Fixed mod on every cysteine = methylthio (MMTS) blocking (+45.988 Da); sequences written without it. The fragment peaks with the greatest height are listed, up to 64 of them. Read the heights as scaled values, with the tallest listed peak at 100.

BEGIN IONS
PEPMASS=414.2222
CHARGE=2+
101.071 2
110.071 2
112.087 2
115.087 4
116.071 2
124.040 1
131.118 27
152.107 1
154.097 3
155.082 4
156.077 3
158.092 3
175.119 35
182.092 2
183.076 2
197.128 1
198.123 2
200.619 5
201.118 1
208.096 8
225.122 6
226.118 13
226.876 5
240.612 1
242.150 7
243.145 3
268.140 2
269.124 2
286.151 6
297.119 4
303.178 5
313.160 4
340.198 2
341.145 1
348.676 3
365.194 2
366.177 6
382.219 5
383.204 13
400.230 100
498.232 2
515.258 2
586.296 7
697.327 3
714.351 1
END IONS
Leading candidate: LQADPQR (prob. 99%)
Mods: none
Elemental formula: C34H58N12O12
Monoisotopic mass: 826.4297 Da
Error: +0.2 ppm
Intensity explained: 69%
Bonds covered: 6 of 6
Protein's organism: Homo sapiens
Measured neutral mass: 826.430 Da
Residues the ladder does not order: none
Annotation: y1 175.12 | y2 303.18 | y3 400.23 | y4 515.26 | y5 586.30 | y6 714.35 | b2 242.15 | y1-NH3 158.09 | y2-NH3 286.15 | y3-H2O 382.22 | y3-NH3 383.20 | y4-NH3 498.23 | y6-NH3 697.33 | y6-H2O(2+) 348.68 | b2-NH3 225.12 | int(PQ-CO) 198.12 | int(PQ) 226.12 | int(DPQ) 341.15 | immonium Q 101.07 | immonium R-NH3 112.09

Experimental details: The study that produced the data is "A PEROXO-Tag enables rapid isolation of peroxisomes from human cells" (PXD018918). Sample from Homo sapiens. Sample details: strain: HEK293T; material: whole-cell lysate; extract: none (whole-cell digest); pool: Control-PEROXO and HA-PEROXO cells combined, high pH fractionated. Protease: trypsin. Note that the instrument was Q Exactive HF-X.